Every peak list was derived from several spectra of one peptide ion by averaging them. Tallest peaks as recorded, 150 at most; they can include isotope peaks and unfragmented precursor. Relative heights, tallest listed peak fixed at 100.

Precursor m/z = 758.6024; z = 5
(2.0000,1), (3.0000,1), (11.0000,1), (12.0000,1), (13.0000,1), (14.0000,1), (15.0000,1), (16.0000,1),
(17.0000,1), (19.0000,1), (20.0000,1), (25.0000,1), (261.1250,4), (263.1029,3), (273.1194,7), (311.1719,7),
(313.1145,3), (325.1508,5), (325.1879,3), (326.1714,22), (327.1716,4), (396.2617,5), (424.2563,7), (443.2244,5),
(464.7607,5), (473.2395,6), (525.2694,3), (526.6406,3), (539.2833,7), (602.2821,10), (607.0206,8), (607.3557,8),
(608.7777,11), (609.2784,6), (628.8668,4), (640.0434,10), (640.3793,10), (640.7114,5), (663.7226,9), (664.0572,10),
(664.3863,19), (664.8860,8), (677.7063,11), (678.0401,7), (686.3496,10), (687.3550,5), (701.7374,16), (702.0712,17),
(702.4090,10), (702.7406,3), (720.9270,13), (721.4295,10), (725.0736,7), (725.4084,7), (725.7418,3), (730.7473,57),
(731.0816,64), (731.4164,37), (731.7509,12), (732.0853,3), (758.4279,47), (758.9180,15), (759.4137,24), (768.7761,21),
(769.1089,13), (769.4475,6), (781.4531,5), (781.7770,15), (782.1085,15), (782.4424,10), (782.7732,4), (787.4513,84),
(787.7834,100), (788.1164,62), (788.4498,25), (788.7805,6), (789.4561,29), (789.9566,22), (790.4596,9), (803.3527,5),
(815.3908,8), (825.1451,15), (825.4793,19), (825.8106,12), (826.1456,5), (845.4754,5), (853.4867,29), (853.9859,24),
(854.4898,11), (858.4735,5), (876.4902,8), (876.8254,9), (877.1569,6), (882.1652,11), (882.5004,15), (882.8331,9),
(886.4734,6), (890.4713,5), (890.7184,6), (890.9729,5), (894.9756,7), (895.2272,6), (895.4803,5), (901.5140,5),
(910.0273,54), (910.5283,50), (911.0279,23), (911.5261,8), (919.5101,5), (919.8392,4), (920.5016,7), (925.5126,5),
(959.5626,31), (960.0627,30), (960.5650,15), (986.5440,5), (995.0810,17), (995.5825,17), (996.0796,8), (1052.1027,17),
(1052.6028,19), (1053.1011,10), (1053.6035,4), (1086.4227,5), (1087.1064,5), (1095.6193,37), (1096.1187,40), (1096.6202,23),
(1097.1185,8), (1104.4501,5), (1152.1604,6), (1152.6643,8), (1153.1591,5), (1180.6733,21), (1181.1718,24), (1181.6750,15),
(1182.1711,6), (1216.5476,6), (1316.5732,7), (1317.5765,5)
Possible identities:
#1 VNPIDFENSEGNLGLSNAVLQHLASKLPVSRWQR 99%
Modified residues: none
Elemental formula: C167H266N50O51
Calculated monoisotopic mass: 3787.9758 Da
Explained intensity: 79%
Protein's organism: Escherichia coli
Residues whose order the peaks leave open: V1-P3, N8-E10, G11-N12, S25-L27, P28-R34
Explained peaks: internal DF 263.10, internal SNA 273.12, b3 311.17, internal NPI 325.19, internal PID 326.17, internal PID isotope 327.17, a4 396.26, b4 424.26, y7++ 464.76, internal PIDF 473.24, y13+++ 526.64, b5 539.28, internal PIDFE 602.28, y15+++ 607.02, y15+++ isotope 607.36, y10++ 628.87, y16+++ 640.04, y16+++ isotope 640.38, y16+++ 2nd isotope 640.71, y17+++ 663.72, y17+++ isotope 664.06, y11++ 664.39, y11++ isotope 664.89, b6 686.35, b6 isotope 687.36, y18+++ 701.74, y18+++ isotope 702.07, y18+++ 2nd isotope 702.41, y18+++ 3rd isotope 702.74, y12++ 720.93, y12++ isotope 721.43, y19+++ 730.75, y19+++ isotope 731.08, y19+++ 2nd isotope 731.42, y19+++ 3rd isotope 731.75, y21+++ 787.45, y21+++ isotope 787.78, y21+++ 2nd isotope 788.12, y21+++ 3rd isotope 788.45, y13++ 789.46, y13++ isotope 789.96, y13++ 2nd isotope 790.46, b7 815.39, y22+++ 825.15, y22+++ isotope 825.48, y22+++ 2nd isotope 825.81, y22+++ 3rd isotope 826.15, y14++ 853.49, y14++ isotope 853.99, y14++ 2nd isotope 854.49, y24+++ 882.17, y24+++ isotope 882.50, y24+++ 2nd isotope 882.83, y15-NH3++ 901.51, y15++ 910.03, y15++ isotope 910.53, y15++ 2nd isotope 911.03, y15++ 3rd isotope 911.53, y16++ 959.56, y16++ isotope 960.06, y16++ 2nd isotope 960.57, y17++ 995.08, y17++ isotope 995.58, y17++ 2nd isotope 996.08, y18++ 1052.10, y18++ isotope 1052.60, y18++ 2nd isotope 1053.10, y18++ 3rd isotope 1053.60, y19-NH3++ 1087.11, y19++ 1095.62, y19++ isotope 1096.12, y19++ 2nd isotope 1096.62, y19++ 3rd isotope 1097.12, y20++ 1152.16, y20++ isotope 1152.66, y20++ 2nd isotope 1153.16, y21++ 1180.67, y21++ isotope 1181.17, y21++ 2nd isotope 1181.68, y21++ 3rd isotope 1182.17, b12 1316.57, b12 isotope 1317.58

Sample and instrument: Biological source: Escherichia coli. Note that fragmentation was by HCD.